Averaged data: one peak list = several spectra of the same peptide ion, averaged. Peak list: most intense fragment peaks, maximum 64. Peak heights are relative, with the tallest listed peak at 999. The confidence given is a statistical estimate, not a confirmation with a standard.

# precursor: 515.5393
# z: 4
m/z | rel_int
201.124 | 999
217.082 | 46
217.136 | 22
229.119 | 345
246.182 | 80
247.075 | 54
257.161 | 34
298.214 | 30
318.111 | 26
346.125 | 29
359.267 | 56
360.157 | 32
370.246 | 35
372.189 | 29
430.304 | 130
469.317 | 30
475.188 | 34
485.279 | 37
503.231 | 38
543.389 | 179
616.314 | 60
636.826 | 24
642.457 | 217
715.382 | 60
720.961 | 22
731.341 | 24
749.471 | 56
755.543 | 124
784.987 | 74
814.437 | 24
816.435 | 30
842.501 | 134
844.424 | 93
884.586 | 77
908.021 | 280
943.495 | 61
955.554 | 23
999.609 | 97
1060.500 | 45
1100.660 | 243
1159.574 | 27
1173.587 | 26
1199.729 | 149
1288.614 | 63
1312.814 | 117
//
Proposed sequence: DIM(+15.99)DAGKLVTDELVIALVK (99%)
Calculated mass: 2058.1282 Da
Intensity explained: 75%
Annotated peaks: a2 201.124; b2 229.119; y10 1100.660; y6 642.457; y5 543.389; y11 1199.729; y16^2+ 842.501; y4 430.304; y7 755.543; y12 1312.814; y9 999.609; y2 246.182; y8 884.586; y15^2+ 784.987; y3 359.267; y14^2+ 749.471; int. TD 217.082; int. AGKL 370.246; int. AGK 257.161; int. IAL 298.214; int. DAGK 372.189; int. TDE 346.125; y13^2+ 720.961

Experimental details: Origin (species): Escherichia coli. Tandem mass spectra were obtained by HCD.